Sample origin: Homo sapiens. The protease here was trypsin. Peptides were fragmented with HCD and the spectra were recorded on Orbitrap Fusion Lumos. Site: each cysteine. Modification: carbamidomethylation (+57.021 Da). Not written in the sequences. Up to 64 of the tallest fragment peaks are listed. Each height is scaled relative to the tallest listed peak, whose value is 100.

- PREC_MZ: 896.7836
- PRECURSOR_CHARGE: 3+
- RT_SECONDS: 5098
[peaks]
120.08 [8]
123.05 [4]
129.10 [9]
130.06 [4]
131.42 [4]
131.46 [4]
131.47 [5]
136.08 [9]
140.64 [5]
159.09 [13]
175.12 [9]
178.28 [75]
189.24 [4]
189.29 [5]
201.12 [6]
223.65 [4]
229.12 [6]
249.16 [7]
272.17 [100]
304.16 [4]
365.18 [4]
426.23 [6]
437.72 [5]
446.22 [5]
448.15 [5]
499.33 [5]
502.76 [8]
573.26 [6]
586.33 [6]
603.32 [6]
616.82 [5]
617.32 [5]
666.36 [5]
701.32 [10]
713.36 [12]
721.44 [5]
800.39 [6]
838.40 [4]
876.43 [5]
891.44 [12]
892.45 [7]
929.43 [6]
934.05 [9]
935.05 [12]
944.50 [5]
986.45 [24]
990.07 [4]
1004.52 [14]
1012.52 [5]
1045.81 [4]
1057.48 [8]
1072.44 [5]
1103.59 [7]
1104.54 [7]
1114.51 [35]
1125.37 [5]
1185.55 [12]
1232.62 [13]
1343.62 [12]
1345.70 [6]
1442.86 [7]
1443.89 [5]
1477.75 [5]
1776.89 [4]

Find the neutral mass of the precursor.
2687.329 Da, which is the difference m/z − 1.00728 multiplied by 3.

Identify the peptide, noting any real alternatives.
  CKLGDFGLLVELGTAGAGEVQEGDPR | secure, 99%

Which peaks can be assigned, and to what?
F immonium = 120.08, y1 = 175.12, int(VE-CO) = 201.12, int(VE) = 229.12, y2 = 272.17, b8^2 = 446.22, b9^2 = 502.76, y5 = 573.26, b11^2 = 616.82, b11^2 iso1 = 617.32, y6 = 701.32, y7 = 800.39, b8 = 891.44, y8 = 929.43, y9 = 986.45, b9 = 1004.52, y10 = 1057.48, b10 = 1103.59, y11 = 1114.51, y12 = 1185.55, y14 = 1343.62